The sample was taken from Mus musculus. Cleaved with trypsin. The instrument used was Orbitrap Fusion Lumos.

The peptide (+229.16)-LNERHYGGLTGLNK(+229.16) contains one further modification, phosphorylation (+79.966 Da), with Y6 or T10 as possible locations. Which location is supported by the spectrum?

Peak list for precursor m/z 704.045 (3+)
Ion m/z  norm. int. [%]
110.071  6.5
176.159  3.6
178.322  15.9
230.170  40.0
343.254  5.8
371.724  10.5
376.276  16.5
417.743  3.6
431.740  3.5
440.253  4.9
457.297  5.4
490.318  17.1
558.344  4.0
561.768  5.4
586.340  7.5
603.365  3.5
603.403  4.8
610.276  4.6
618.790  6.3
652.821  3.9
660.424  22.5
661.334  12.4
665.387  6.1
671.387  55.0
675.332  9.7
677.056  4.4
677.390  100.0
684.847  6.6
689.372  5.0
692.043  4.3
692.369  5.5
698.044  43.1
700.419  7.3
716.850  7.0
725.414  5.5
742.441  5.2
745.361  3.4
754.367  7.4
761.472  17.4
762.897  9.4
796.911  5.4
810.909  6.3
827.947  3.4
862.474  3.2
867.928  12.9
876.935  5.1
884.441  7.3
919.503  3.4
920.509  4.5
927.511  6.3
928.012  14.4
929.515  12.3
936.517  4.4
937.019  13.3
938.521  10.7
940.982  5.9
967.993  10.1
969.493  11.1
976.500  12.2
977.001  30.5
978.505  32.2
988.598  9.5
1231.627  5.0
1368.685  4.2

The peptide is (+229.16)-LNERHY(+79.97)GGLTGLNK(+229.16); the site is Y6. Localization to Y6 is in line with b9^2 at 675.332, y5 at 761.472 and y8 at 988.598; localization to T10 is not.

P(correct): 99%
Matched peaks: imm H 110.071, tag ion 230.170, b1 343.254, b4^2 371.724, y1 376.276, b5-NH3^2 431.740, b5^2 440.253, b2 457.297, y2 490.318, a3 558.344, b6^2 561.768, b3 586.340, y3 603.403, b8-NH3^2 610.276, b8^2 618.790, y4 660.424, prec-H3PO4^3 671.387, b9^2 675.332, y10^2 684.847, prec-H2O^3 698.044, b10-H2O^2 716.850, b4-NH3 725.414, b4 742.441, b11-H2O^2 745.361, b11^2 754.367, y5 761.472, y11^2 762.897, b12^2 810.909, b5-NH3 862.474, b13^2 867.928, y13^2 884.441, y8 988.598, y9 1231.627, y10 1368.685